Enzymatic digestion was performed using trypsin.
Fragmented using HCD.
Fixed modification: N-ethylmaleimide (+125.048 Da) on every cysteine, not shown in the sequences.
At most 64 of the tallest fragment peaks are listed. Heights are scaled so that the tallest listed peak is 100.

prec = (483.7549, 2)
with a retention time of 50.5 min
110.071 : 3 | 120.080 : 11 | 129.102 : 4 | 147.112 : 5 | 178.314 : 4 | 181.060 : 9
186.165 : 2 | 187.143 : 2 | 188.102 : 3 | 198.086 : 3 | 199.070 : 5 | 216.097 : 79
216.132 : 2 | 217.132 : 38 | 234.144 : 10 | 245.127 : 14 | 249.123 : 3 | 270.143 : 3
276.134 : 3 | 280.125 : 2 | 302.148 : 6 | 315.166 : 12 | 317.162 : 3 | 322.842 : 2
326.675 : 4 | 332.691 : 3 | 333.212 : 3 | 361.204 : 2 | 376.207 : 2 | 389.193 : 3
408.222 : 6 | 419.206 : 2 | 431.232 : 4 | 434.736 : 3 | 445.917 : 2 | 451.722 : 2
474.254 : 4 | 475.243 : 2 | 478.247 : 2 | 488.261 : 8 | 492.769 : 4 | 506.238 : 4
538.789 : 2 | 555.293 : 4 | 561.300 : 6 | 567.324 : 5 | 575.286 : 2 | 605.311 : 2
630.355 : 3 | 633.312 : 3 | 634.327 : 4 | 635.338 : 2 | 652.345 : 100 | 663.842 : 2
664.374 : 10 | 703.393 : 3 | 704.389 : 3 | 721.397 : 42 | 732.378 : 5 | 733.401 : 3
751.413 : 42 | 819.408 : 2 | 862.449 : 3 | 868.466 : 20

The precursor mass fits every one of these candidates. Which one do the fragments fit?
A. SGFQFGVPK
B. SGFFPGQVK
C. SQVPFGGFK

Candidate C, SQVPFGGFK.

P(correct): 99%
Fragment assignments:
Imm-F 120.080
y_1-H2O 129.102
y_1 147.112
a_2 188.102
b_2-H2O 198.086
b_2-NH3 199.070
b_2 216.097
int(PF-CO) 217.132
int(PF) 245.127
int(PFG) 302.148
b_3 315.166
y_6++ 326.675
y_7++ 376.207
y_4 408.222
prec-NH3++ 475.243
int(PFGGF) 506.238
y_5 555.293
y_6 652.345
y_7 751.413
y_8-NH3 862.449